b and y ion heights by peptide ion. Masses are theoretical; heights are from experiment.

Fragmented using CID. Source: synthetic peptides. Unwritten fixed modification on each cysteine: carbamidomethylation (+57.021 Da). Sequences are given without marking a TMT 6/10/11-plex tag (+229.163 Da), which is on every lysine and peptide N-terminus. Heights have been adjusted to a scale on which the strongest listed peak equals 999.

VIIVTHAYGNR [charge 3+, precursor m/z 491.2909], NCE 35
BEGIN PEAKS
> 175.1190 30 y1
> 255.1270 10 y4++
> 289.1619 10 y2
> 329.2386 40 b1
> 346.1833 130 y3
> 359.1750 539 y6++
> 409.6988 210 y7++
> 442.3227 90 b2
> 446.7945 659 b6++
> 459.2330 200 y8++
> 482.3131 679 b7++
> 509.2467 709 y4
> 515.7751 40 y9++
> 555.4067 310 b3
> 563.8447 140 b8++
> 572.3171 250 y10++
> 580.2838 999 y5
> 592.3555 10 b9++
> 649.3770 80 b10++
> 654.4752 380 b4
> 717.3427 300 y6
> 755.5228 559 b5
> 818.3904 100 y7
END PEAKS

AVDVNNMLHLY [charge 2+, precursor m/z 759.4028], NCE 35
BEGIN PEAKS
> 400.2757 10 b2
> 432.2242 80 y3
> 515.3027 90 b3
> 545.3082 20 y4
> 612.3239 999 b9++
> 614.3711 30 b4
> 668.8658 579 b10++
> 676.3487 20 y5
> 728.4140 60 b5
> 790.3916 10 y6
> 842.4570 60 b6
> 973.4974 110 b7
> 1003.5030 50 y8
> 1086.5815 440 b8
END PEAKS

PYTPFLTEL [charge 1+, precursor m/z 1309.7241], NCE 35
BEGIN PEAKS
> 490.2863 240 b2
> 591.3340 819 b3
> 688.3867 10 b4
> 719.3974 90 y6
> 820.4451 40 y7
> 835.4551 509 b5
> 948.5392 799 b6
> 1049.5869 549 b7
> 1178.6295 999 b8
END PEAKS

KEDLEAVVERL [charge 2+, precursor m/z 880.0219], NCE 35
BEGIN PEAKS
> 288.2030 44 y2
> 417.2456 44 y3
> 516.3140 44 y4
> 537.3158 155 b5++
> 572.8344 333 b6++
> 587.4281 155 b1
> 615.3824 67 y5
> 622.3685 266 b7++
> 671.9028 200 b8++
> 686.4196 444 y6
> 716.4707 155 b2
> 736.4241 178 b9++
> 814.4746 710 b10++
> 815.4622 488 y7
> 831.4976 999 b3
> 928.5462 866 y8
> 944.5817 89 b4
> 1043.5731 178 y9
> 1073.6243 355 b5
> 1144.6614 111 b6
> 1172.6157 111 y10
> 1243.7299 111 b7
> 1342.7982 67 b8
> 1471.8408 133 b9
END PEAKS

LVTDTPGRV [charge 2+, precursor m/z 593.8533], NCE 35
BEGIN PEAKS
> 343.2543 70 b1
> 428.2616 160 y4
> 442.3227 60 b2
> 529.3093 799 y5
> 535.3138 140 b8++
> 644.3362 10 y6
> 658.3973 999 b4
> 745.3839 60 y7
> 759.4450 220 b5
> 844.4523 80 y8
> 913.5192 10 b7
END PEAKS

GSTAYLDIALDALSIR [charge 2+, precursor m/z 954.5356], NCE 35
BEGIN PEAKS
> 287.1917 30 b1
> 288.2030 20 y2
> 374.2237 20 b2
> 375.2350 60 y3
> 429.7558 60 y8++
> 475.2714 170 b3
> 486.2979 20 y9++
> 488.3191 40 y4
> 543.8113 370 y10++
> 546.3085 260 b4
> 559.3562 509 y5
> 600.3533 30 y11++
> 674.3832 110 y6
> 681.8850 110 y12++
> 709.3718 200 b5
> 717.4036 70 y13++
> 767.9274 70 y14++
> 787.4672 230 y7
> 811.4434 210 y15++
> 822.4559 260 b6
> 858.5043 240 y8
> 937.4828 999 b7
> 971.5884 470 y9
> 1050.5669 140 b8
> 1086.6154 150 y10
> 1121.6040 150 b9
> 1199.6995 140 y11
> 1234.6881 80 b10
> 1349.7150 440 b11
> 1362.7627 210 y12
> 1420.7521 50 b12
> 1433.7998 80 y13
> 1533.8362 110 b13
> 1534.8475 80 y14
> 1620.8682 20 b14
> 1621.8795 40 y15
> 1733.9523 40 b15
END PEAKS

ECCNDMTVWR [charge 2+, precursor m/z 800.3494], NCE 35
BEGIN PEAKS
> 359.2128 90 b1
> 361.1983 40 y2
> 460.2667 30 y3
> 519.2435 30 b2
> 561.3143 70 y4
> 679.2741 170 b3
> 692.3549 749 y5
> 793.3170 40 b4
> 807.3818 20 y6
> 908.3440 999 b5
> 921.4247 130 y7
> 1039.3844 70 b6
> 1081.4553 50 y8
> 1140.4321 90 b7
> 1239.5005 150 b8
> 1241.4860 110 y9
> 1425.5798 120 b9
END PEAKS

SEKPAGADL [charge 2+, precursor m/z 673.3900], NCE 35
BEGIN PEAKS
> 317.2022 10 b1
> 446.2245 50 y5
> 450.7712 10 y7++
> 486.2999 60 b5++
> 514.8107 70 b6++
> 543.2773 40 y6
> 550.3292 80 b7++
> 607.8427 999 b8++
> 803.5027 50 b3
> 900.5352 40 y7
> 1029.5778 10 y8
END PEAKS

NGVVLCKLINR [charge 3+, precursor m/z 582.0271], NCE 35
BEGIN PEAKS
> 175.1190 100 y1
> 289.1619 40 y2
> 344.2131 170 b1
> 401.2346 130 b2
> 402.2459 80 y3
> 500.3030 350 b3
> 515.3300 110 y4
> 516.8129 110 y6++
> 573.3549 160 y7++
> 599.3714 360 b4
> 615.3757 609 b7++
> 622.8892 190 y8++
> 671.9177 969 b8++
> 700.9341 440 y10++
> 712.4555 160 b5
> 728.4597 569 b9++
> 785.4812 999 b10++
> 872.5879 60 y5
> 1032.6185 40 y6
> 1145.7026 30 y7
> 1244.7710 30 y8
END PEAKS

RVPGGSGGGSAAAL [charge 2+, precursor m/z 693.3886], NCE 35
BEGIN PEAKS
> 386.2713 80 b1
> 420.7481 10 b7++
> 449.2588 10 b8++
> 477.7696 20 b9++
> 485.3397 50 b2
> 521.2856 190 b10++
> 556.8041 519 b11++
> 592.3227 999 b12++
> 627.8412 669 b13++
> 639.4139 10 b4
> 783.4675 10 b6
> 840.4889 10 b7
> 897.5104 20 b8
> 901.4374 80 y12
> 954.5319 20 b9
> 1000.5058 10 y13
> 1041.5638 20 b10
> 1112.6010 40 b11
> 1183.6381 40 b12
END PEAKS

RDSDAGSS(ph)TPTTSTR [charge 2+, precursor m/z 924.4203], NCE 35
BEGIN PEAKS
> 363.1987 50 y3
> 382.2009 20 y7++
> 386.2713 180 b1
> 459.7276 10 b7++
> 464.2463 80 y4
> 501.2982 420 b2
> 509.2161 50 y9++
> 537.7268 40 y10++
> 543.2267 10 b8++
> 565.2940 30 y5
> 588.3303 30 b3
> 630.7589 40 y12++
> 642.2770 30 b10++
> 662.3468 340 y6
> 674.2748 40 y13++
> 703.3572 999 b4
> 743.3246 50 b12++
> 763.3945 330 y7
> 774.3943 110 b5
> 786.8406 80 b13++
> 831.4158 150 b6
> 837.3645 80 b14++
> 930.3928 10 y8
> 1017.4249 70 y9
> 1074.4463 70 y10
> 1145.4834 500 y11
> 1186.4939 40 b9
> 1347.5424 310 y13
> 1462.5693 20 y14
> 1673.7217 10 b14
END PEAKS

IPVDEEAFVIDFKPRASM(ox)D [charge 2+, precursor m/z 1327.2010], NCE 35
BEGIN PEAKS
> 539.3754 48 b3
> 654.4024 467 b4
> 692.3032 113 y6
> 783.4450 113 b5
> 871.4609 32 y13++
> 912.4876 177 b6
> 935.9822 48 y14++
> 981.5530 32 b13++
> 983.5247 193 b7
> 1000.5035 226 y15++
> 1049.5610 97 y7
> 1058.0170 129 y16++
> 1107.5511 451 y17++
> 1130.5931 290 b8
> 1143.6486 64 b16++
> 1156.0775 596 y18++
> 1187.1646 97 b17++
> 1196.6295 983 y8
> 1229.6615 435 b9
> 1260.6823 274 b18++
> 1311.6565 97 y9
> 1342.7456 113 b10
> 1424.7405 129 y10
> 1457.7726 999 b11
> 1523.8090 64 y11
> 1604.8409 64 b12
> 1670.8773 64 y12
> 1741.9144 113 y13
> 1870.9570 16 y14
> 1962.0989 145 b13
> 1999.9996 161 y15
END PEAKS